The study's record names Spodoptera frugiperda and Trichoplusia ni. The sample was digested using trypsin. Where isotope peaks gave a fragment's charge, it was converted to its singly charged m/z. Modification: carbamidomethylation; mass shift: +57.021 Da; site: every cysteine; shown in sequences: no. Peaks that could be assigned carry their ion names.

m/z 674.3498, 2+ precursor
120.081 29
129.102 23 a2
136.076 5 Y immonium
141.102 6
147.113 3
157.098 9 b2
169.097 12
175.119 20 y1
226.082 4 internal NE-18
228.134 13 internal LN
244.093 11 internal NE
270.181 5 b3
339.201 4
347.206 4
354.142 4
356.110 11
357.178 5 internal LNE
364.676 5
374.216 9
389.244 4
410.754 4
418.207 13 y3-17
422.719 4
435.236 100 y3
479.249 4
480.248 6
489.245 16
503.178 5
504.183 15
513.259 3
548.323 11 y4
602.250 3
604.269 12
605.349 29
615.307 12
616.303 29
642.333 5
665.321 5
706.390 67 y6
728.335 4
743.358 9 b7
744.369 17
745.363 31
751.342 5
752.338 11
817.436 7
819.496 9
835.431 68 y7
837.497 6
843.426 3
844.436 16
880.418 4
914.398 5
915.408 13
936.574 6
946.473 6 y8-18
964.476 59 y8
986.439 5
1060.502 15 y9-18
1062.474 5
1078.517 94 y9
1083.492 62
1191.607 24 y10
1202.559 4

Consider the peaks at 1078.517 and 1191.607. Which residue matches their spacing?
The distance between the peaks is 113.090, which fits the residue mass of leucine or isoleucine (L/I), 113.084.

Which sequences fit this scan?
1) GVLNEETGIPYR (99%)

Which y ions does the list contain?
y1, y3, y4, y6, y7, y8, y9 and y10.

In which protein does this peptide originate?
thioredoxin-dependent peroxiredoxin (LOC113493007, A0A7E5VE60, Trichoplusia ni), residues 183 to 194.

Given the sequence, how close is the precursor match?
Computed m/z 674.3488, giving +1.5 ppm error.